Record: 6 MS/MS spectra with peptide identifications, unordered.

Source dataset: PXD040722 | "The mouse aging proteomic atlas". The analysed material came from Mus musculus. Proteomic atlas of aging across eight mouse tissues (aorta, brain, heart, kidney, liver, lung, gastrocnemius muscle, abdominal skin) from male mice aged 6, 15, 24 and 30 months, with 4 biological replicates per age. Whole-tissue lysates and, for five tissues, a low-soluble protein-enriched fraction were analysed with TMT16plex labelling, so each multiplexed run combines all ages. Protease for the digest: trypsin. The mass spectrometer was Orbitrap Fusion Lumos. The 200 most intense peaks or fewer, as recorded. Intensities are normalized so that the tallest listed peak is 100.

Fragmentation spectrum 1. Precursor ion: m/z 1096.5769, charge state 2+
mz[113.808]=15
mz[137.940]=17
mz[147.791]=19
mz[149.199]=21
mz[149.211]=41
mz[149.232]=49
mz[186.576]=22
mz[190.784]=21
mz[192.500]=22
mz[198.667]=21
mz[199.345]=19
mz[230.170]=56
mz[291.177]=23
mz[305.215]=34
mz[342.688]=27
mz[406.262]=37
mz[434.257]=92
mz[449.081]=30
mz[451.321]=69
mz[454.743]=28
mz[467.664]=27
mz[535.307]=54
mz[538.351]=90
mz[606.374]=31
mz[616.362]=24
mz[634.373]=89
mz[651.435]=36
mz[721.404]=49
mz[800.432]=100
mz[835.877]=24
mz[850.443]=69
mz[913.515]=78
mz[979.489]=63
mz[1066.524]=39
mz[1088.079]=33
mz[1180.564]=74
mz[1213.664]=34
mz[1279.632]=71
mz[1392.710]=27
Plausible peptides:
1. [+304.2071]-ETVSEESNVLC[+45.9877]LSK[+304.2071], probability 90%
From protein: Elongation factor 2 (Eef2, P58252)
Annotation: 451.321 y1 | 538.351 y2 | 651.435 y3 | 800.432 y4 | 913.515 y5 | 1213.664 y8 | 434.257 b1 | 535.307 b2 | 634.373 b3 | 721.404 b4 | 850.443 b5 | 979.489 b6 | 1066.524 b7 | 1180.564 b8 | 1279.632 b9 | 1392.710 b10 | 616.362 b3-H2O | 406.262 a1 | 606.374 a3 | 305.215 cleaved tag

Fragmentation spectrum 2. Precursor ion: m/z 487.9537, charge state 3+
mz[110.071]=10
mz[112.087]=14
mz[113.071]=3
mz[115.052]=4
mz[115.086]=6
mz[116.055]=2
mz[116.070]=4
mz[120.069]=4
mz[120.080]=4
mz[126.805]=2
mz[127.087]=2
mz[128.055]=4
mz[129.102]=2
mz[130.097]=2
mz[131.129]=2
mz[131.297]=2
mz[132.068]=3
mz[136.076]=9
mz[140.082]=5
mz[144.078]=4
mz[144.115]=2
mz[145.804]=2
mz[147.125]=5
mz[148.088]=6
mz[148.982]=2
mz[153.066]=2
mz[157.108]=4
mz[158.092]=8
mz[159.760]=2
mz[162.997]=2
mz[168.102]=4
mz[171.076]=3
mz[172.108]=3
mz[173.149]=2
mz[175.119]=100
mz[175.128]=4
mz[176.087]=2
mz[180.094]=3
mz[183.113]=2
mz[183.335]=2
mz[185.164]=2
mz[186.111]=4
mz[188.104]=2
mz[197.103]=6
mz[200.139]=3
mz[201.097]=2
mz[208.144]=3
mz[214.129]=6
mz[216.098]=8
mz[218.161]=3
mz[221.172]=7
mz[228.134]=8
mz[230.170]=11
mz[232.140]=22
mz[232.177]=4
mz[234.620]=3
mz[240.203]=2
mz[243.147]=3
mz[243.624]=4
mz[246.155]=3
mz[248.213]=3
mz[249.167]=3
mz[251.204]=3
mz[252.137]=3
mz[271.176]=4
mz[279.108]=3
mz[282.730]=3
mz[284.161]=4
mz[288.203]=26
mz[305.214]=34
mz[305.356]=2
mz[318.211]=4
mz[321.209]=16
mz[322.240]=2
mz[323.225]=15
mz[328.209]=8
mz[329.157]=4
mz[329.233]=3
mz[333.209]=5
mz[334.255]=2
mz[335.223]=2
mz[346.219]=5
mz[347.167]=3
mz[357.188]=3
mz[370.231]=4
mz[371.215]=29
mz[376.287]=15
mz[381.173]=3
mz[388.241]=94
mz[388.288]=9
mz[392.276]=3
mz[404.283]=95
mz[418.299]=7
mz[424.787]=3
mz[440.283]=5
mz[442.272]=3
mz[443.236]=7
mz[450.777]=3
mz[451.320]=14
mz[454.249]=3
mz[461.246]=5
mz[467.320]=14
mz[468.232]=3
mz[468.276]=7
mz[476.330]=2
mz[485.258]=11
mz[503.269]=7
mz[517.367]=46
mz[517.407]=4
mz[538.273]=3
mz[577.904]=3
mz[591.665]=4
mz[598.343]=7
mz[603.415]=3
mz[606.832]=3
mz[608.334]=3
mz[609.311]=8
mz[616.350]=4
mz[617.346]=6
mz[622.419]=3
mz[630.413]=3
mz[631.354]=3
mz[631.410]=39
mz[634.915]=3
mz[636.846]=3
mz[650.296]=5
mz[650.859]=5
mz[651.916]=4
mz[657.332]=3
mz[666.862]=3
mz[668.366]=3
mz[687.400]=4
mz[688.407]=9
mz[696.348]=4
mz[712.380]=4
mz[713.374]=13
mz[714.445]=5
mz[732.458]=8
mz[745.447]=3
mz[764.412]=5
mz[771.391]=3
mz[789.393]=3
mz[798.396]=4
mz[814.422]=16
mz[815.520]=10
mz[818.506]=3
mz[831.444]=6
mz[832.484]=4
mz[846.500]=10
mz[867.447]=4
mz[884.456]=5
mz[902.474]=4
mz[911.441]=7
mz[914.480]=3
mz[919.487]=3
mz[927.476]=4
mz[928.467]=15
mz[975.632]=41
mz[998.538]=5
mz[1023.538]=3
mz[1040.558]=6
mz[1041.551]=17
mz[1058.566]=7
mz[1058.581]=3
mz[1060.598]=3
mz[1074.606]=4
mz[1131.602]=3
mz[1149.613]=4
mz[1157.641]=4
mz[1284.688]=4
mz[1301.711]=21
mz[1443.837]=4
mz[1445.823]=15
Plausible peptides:
1. [+304.2071]-VLNTNIDGRR, probability 99%
Modified residues: a TMTpro tag on the N-terminus
Elemental formula: C55[13C]7H109N19[15N]2O19
Precursor mass error: +0.6 ppm
Annotation: 175.119 y1 | 388.241 y3 | 503.269 y4 | 252.137 y4 2+ | 616.350 y5 | 831.444 y7 | 1058.566 y9 | 404.283 b1 | 517.367 b2 | 631.410 b3 | 732.458 b4 | 846.500 b5 | 1074.606 b7 | 157.108 y1-H2O | 158.092 y1-NH3 | 370.231 y3-H2O | 371.215 y3-NH3 | 186.111 y3-NH3 2+ | 485.258 y4-H2O | 243.624 y4-NH3 2+ | 598.343 y5-H2O | 712.380 y6-H2O | 713.374 y6-NH3 | 357.188 y6-NH3 2+ | 814.422 y7-NH3 | 927.476 y8-H2O | 928.467 y8-NH3 | 1040.558 y9-H2O | 1041.551 y9-NH3 | 714.445 b4-H2O | 376.287 a1 | 603.415 a3 | 818.506 a5 | 188.104 internal NT-CO | 200.139 internal LN-CO | 214.129 internal GR | 216.098 internal NT | 228.134 internal LN | 329.157 internal DGR | 112.087 imm. R-NH3 | 305.214 cleaved tag

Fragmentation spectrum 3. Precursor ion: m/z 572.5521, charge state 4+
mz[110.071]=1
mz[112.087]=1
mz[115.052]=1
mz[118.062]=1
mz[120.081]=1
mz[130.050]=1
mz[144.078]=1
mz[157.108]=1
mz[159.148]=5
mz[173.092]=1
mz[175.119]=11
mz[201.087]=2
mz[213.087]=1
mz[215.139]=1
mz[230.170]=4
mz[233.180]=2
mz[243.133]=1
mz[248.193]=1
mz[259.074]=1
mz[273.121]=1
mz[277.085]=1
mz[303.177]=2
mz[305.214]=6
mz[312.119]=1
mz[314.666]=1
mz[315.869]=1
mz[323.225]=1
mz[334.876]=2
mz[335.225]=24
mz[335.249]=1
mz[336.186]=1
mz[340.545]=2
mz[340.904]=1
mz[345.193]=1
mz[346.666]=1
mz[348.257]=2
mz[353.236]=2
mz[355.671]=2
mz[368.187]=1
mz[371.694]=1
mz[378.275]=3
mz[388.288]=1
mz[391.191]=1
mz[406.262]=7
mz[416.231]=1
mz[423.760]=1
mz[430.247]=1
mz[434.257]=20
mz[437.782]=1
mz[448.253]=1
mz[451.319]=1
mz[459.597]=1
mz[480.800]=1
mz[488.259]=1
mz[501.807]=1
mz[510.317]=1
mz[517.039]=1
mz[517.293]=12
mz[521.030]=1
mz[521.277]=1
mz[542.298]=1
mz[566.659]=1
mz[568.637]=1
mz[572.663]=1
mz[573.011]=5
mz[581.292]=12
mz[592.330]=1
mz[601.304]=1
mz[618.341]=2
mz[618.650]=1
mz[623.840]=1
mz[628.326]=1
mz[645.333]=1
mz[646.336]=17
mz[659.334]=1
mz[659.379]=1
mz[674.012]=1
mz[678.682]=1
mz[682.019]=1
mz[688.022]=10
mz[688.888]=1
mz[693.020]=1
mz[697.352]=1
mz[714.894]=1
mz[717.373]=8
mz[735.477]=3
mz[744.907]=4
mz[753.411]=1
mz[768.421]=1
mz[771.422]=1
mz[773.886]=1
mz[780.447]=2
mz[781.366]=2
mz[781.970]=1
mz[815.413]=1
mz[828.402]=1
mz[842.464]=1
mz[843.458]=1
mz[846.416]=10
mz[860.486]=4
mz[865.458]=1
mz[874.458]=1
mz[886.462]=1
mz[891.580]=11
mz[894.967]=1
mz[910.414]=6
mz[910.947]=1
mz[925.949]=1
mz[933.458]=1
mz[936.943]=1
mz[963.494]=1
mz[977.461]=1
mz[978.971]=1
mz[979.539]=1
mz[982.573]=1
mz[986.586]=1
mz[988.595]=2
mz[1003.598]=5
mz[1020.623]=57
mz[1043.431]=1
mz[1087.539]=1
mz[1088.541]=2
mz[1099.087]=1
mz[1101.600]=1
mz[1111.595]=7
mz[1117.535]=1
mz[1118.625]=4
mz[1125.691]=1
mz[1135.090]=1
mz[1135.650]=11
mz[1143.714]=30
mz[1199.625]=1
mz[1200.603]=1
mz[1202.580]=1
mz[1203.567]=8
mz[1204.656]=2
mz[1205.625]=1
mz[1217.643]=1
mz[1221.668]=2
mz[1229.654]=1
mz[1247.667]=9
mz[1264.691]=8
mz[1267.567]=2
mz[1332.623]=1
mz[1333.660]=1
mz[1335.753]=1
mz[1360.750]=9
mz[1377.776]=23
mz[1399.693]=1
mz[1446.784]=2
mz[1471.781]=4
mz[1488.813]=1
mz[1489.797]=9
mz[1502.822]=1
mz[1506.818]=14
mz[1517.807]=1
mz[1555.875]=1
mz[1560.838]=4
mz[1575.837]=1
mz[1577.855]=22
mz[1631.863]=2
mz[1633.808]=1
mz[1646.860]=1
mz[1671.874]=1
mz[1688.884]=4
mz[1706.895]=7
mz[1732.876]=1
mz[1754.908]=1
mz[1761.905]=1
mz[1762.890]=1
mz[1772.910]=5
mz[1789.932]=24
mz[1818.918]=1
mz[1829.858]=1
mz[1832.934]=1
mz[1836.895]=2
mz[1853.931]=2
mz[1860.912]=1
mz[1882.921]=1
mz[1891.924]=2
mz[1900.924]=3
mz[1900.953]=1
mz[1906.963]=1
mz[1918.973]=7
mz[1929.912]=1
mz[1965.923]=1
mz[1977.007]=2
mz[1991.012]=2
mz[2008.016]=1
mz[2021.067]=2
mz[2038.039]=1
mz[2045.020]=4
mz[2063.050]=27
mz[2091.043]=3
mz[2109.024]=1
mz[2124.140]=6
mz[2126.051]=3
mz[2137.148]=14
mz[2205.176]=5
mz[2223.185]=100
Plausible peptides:
1. [+304.2071]-EM[+15.9949]EAELEDERK[+304.2071]QR, probability 99%
Modified residues: a TMTpro tag on the N-terminus, oxidation on M2 and a TMTpro tag on K11
Elemental formula: C82[13C]14H161N23[15N]4O34S
Precursor mass error: +1.0 ppm
From protein: Myosin-9 (Myh9, Q8VDD5)
Annotation: 175.119 y1 | 303.177 y2 | 735.477 y3 | 891.580 y4 | 1020.623 y5 | 1135.650 y6 | 1264.691 y7 | 1377.776 y8 | 1506.818 y9 | 1577.855 y10 | 1706.895 y11 | 1853.931 y12 | 618.650 y12 3+ | 434.257 b1 | 581.292 b2 | 781.366 b4 | 910.414 b5 | 1267.567 b8 | 157.108 y1-H2O | 437.782 y4-NH3 2+ | 1003.598 y5-NH3 | 501.807 y5-H2O 2+ | 1118.625 y6-NH3 | 1247.667 y7-NH3 | 623.840 y7-H2O 2+ | 1360.750 y8-NH3 | 1488.813 y9-H2O | 1489.797 y9-NH3 | 744.907 y9-H2O 2+ | 1560.838 y10-NH3 | 1688.884 y11-H2O | 1789.932 y12-CH4SO | 1836.895 y12-NH3 | 517.293 b2-CH4SO | 646.336 b3-CH4SO | 717.373 b4-CH4SO | 846.416 b5-CH4SO | 1088.541 b7-CH4SO | 1203.567 b8-CH4SO | 406.262 a1 | 112.087 imm. R-NH3 | 305.214 cleaved tag

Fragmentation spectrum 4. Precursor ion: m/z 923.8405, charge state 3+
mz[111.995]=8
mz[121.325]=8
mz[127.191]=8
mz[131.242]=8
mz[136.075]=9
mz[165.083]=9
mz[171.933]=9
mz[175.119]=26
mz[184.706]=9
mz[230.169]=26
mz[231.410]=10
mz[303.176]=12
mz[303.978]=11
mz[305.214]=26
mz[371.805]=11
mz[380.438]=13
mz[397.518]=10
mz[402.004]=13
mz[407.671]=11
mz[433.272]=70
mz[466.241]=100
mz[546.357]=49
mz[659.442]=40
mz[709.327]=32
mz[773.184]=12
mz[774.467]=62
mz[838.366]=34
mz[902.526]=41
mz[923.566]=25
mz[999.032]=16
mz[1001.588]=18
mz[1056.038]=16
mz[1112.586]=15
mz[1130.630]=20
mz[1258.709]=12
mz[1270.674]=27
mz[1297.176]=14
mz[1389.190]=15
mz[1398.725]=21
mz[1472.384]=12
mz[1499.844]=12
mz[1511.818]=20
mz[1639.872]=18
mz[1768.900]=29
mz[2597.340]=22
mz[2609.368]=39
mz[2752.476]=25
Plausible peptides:
1. [+304.2071]-QLLDQVEQIQK[+304.2071]EQDYQR, probability 99%
Modified residues: a TMTpro tag on the N-terminus and a TMTpro tag on K11
Elemental formula: C108[13C]14H199N29[15N]4O39
Precursor mass error: +1.5 ppm
From protein: Transmembrane emp24 domain-containing protein 4 (Tmed4, Q8R1V4)
Annotation: 175.119 y1 | 303.176 y2 | 466.241 y3 | 709.327 y5 | 838.366 y6 | 1270.674 y7 | 1398.725 y8 | 1511.818 y9 | 1639.872 y10 | 1768.900 y11 | 1056.038 y14 2+ | 1112.586 y15 2+ | 433.272 b1 | 546.357 b2 | 659.442 b3 | 774.467 b4 | 902.526 b5 | 1001.588 b6 | 1130.630 b7 | 1258.709 b8 | 1499.844 b10 | 136.075 imm. Y | 305.214 cleaved tag

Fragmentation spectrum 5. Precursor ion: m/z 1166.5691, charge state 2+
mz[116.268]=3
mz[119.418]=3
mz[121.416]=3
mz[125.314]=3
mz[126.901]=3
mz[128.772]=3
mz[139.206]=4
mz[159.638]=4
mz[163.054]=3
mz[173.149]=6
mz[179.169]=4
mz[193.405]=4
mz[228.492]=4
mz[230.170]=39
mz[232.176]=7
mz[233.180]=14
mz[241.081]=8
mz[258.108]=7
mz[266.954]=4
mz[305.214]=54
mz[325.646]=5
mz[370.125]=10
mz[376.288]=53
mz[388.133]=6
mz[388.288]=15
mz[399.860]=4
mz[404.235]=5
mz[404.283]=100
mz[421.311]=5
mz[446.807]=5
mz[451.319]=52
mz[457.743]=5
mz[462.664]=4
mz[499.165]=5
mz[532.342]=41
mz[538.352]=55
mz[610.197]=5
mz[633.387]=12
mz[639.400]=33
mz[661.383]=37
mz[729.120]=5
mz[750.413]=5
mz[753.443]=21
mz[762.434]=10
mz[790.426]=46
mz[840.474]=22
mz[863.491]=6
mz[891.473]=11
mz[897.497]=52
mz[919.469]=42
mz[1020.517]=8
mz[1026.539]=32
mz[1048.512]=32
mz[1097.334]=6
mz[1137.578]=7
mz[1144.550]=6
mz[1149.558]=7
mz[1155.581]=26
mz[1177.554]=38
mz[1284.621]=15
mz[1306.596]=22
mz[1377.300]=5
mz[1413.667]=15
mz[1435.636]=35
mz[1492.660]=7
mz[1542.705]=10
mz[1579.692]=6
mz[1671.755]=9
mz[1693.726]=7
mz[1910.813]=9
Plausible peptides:
1. [+304.2071]-VQEEEEEEEGSNTSK[+304.2071], probability 99%
Modified residues: a TMTpro tag on the N-terminus and a TMTpro tag on K15
Elemental formula: C83[13C]14H156N20[15N]4O41
Precursor mass error: +1.1 ppm
From protein: Choline/ethanolamine transporter FLVCR2 (Flvcr2, Q91X85)
Annotation: 451.319 y1 | 538.352 y2 | 639.400 y3 | 753.443 y4 | 840.474 y5 | 897.497 y6 | 1026.539 y7 | 1155.581 y8 | 1284.621 y9 | 1413.667 y10 | 1542.705 y11 | 1671.755 y12 | 404.283 b1 | 532.342 b2 | 661.383 b3 | 790.426 b4 | 919.469 b5 | 1048.512 b6 | 1177.554 b7 | 1306.596 b8 | 1435.636 b9 | 1492.660 b10 | 1579.692 b11 | 1693.726 b12 | 1137.578 y8-H2O | 376.288 a1 | 633.387 a3 | 762.434 a4 | 891.473 a5 | 1020.517 a6 | 1149.558 a7 | 258.108 internal QE | 370.125 internal EEE-H2O | 388.133 internal EEE | 305.214 cleaved tag

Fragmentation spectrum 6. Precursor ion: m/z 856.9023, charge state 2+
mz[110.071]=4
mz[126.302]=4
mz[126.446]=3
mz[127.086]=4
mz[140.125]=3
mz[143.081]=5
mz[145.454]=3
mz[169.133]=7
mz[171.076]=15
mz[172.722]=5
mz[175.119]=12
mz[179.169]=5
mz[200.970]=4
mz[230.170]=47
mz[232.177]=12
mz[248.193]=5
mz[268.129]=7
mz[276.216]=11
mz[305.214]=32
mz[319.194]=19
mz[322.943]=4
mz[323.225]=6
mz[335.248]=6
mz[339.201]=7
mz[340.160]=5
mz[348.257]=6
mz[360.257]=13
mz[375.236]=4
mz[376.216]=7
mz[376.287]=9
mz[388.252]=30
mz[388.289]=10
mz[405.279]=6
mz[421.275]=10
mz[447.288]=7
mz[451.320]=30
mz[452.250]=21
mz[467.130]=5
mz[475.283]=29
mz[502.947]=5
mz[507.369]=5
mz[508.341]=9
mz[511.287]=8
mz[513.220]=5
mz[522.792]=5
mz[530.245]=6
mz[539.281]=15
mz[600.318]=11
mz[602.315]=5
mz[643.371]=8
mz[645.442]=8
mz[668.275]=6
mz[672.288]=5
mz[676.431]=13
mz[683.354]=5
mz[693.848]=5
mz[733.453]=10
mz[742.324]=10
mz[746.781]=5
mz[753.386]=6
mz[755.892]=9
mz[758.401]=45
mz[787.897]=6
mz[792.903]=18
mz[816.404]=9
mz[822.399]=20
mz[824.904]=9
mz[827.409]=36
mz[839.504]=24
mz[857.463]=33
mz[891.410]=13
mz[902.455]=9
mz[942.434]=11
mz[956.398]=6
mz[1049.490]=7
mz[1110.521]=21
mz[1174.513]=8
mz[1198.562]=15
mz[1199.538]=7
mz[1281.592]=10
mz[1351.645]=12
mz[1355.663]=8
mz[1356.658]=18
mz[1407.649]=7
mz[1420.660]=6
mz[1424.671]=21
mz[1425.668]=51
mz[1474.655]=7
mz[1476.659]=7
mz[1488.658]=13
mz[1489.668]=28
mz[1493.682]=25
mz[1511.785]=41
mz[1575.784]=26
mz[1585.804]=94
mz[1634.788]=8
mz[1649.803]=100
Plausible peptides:
1. [+304.2071]-M[+15.9949]SPADGSM[+15.9949]C[+45.9877]K[+304.2071], probability 90%
From protein: Spondin-1 (Spon1, Q8VCC9)
Annotation: 451.320 y1 | 600.318 y2 | 891.410 y5 | 1174.513 y8 | 452.250 b1 | 539.281 b2 | 822.399 b5 | 683.354 y3-CH4SO | 827.409 y5-CH4SO | 942.434 y6-CH4SO | 1110.521 y8-CH4SO | 475.283 b2-CH4SO | 643.371 b4-CH4SO | 758.401 b5-CH4SO | 902.455 b7-CH4SO | 1049.490 b8-CH4SO | 511.287 a2 | 824.904 prec-CH4SO 2+ | 305.214 cleaved tag